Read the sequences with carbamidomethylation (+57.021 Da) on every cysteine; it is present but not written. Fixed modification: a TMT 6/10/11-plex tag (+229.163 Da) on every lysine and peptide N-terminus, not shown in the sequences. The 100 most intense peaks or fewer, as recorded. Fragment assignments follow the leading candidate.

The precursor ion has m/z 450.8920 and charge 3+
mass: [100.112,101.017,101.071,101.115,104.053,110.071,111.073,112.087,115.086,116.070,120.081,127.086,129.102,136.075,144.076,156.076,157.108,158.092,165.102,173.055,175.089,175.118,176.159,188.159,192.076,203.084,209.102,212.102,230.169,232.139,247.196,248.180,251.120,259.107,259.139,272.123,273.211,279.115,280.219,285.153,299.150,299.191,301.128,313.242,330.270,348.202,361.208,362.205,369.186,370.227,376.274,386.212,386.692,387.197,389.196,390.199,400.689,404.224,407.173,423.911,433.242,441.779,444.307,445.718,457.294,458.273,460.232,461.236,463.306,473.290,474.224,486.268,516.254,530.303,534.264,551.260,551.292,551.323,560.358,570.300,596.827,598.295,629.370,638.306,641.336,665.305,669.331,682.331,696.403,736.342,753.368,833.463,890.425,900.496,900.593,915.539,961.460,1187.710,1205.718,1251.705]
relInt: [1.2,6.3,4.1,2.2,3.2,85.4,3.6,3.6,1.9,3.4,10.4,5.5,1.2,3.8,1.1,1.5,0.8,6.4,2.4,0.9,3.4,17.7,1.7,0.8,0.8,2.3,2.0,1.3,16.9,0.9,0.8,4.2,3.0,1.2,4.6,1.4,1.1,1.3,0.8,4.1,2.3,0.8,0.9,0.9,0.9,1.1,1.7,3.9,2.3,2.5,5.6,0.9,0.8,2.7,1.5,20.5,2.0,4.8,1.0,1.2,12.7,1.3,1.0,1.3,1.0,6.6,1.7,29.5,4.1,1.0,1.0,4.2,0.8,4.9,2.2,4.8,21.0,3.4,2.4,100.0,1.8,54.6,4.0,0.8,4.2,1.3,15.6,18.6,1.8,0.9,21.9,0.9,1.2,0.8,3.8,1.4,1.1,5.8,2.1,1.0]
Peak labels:
570.300	a3
110.071	immonium H
598.295	b3
461.236	b2
753.368	y6
551.292	y4
390.199	b1
682.331	y5
175.118	y1
230.169	whole tag
669.331	b4
433.242	a2
120.081	immonium F
158.092	y1-NH3
404.224	y3
259.139	y2-NH3
641.336	a4
101.071	immonium Q
362.205	a1
111.073	immonium H isotope
112.087	immonium R-NH3
175.089	internal AM-CO
104.053	immonium M
251.120	internal MF-CO
387.197	y3-NH3
203.084	internal AM
534.264	y4-NH3
400.689	b5++
209.102	internal AH
665.305	y5-NH3
445.718	y7++
279.115	internal MF
890.425	y7
961.460	y8
407.173	internal MFQ
474.224	b6++
386.212	y3-H2O
736.342	y6-NH3
157.108	y1-H2O
Ranking:
  CAHAMFQTR (secure)
Modifications: only the fixed ones
Elemental formula: C54[13C]4H92N17[15N]O15S2
Calculated mass: 1349.6536 Da
Intensity explained: 79%
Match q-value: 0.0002
Protein: Uncharacterized protein (NEMVEDRAFT_v1g204606, A7RZU7)
Protein positions: 136-144
Taxon: Nematostella vectensis
Measured neutral mass: 1349.654 Da
Order not shown by the fragments: Q7-T8

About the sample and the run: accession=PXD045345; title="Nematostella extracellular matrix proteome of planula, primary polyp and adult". Sample origin: Nematostella vectensis. Digest: trypsin. Acquired on Q Exactive.